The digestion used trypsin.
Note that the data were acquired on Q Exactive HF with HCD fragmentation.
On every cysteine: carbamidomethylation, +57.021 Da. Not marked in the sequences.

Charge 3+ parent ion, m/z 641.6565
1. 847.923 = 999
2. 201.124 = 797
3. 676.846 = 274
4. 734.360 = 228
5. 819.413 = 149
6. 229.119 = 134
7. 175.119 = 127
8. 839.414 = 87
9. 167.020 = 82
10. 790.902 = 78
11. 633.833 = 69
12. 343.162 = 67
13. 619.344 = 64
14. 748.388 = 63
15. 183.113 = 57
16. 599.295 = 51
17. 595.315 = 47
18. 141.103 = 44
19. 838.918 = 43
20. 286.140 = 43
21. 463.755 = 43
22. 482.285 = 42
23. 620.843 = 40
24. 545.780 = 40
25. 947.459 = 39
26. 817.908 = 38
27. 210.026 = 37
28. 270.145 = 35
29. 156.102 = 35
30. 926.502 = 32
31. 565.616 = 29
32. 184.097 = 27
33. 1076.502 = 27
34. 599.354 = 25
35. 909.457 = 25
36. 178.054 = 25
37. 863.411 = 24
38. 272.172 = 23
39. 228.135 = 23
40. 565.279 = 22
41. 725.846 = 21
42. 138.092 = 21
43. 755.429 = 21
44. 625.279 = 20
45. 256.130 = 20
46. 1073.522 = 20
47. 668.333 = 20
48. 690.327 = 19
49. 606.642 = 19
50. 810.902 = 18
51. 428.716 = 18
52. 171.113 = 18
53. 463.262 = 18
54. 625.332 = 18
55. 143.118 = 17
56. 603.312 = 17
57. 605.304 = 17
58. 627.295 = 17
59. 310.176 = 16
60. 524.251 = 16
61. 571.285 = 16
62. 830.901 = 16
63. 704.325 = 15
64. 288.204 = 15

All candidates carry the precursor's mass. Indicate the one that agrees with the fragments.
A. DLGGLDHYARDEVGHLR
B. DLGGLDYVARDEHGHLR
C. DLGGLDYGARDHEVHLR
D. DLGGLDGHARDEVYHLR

B, sequence DLGGLDYVARDEHGHLR. b and y ion matches: 11 for A, 17 for B, 11 for C and 10 for D.

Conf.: almost certain, 99%
Matched peaks: 175.119 = y1, 288.204 = y2, 482.285 = y4, 619.344 = y5, 310.176 = y5(2+), 748.388 = y6, 863.411 = y7, 545.780 = y9(2+), 595.315 = y10(2+), 676.846 = y11(2+), 734.360 = y12(2+), 790.902 = y13(2+), 819.413 = y14(2+), 847.923 = y15(2+), 565.616 = y15(3+), 603.312 = y16(3+), 229.119 = b2, 286.140 = b3, 343.162 = b4, 1073.522 = y9-NH3, 668.333 = y11-NH3(2+), 725.846 = y12-NH3(2+), 810.902 = y14-NH3(2+), 838.918 = y15-H2O(2+), 839.414 = y15-NH3(2+), 201.124 = a2, 143.118 = int(LG-CO), 171.113 = int(LG), 228.135 = int(LGG)